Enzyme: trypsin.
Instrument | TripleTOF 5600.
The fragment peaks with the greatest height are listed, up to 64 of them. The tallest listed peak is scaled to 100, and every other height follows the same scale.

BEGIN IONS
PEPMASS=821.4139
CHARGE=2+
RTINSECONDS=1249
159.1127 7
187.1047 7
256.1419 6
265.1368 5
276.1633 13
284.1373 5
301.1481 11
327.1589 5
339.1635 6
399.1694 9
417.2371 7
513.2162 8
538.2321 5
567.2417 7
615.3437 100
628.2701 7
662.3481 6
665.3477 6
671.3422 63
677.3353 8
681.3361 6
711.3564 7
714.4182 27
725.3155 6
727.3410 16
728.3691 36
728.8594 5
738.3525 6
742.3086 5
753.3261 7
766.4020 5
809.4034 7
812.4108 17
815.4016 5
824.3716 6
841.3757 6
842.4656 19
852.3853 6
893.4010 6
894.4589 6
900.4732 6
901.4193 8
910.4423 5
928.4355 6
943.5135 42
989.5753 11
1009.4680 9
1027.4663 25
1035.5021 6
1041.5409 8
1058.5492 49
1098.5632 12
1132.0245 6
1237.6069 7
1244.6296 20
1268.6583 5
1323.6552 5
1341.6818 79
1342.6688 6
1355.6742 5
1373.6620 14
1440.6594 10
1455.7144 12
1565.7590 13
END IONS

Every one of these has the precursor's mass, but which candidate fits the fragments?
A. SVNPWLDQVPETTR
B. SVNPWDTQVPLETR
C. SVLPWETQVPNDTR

B, namely SVNPWDTQVPLETR. b and y ions with a match: 9 for A, 15 for B and 4 for C.

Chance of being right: 0.99
Fragment annotation:
a(2) 159.1127
b(2) 187.1047
internal PW-CO 256.1419
y(2) 276.1633
internal PW 284.1373
b(3) 301.1481
b(5)-NH3 567.2417
y(5) 615.3437
internal PWDTQ 628.2701
y(11)-H2O++ 662.3481
y(11)++ 671.3422
y(6) 714.4182
internal PWDTQV 727.3410
y(12)++ 728.3691
prec-H2O++ 812.4108
y(7) 842.4656
y(8) 943.5135
b(9)-H2O 1009.4680
b(9) 1027.4663
y(9)-NH3 1041.5409
y(9) 1058.5492
b(11) 1237.6069
y(10) 1244.6296
y(11)-H2O 1323.6552
y(11) 1341.6818
y(12) 1455.7144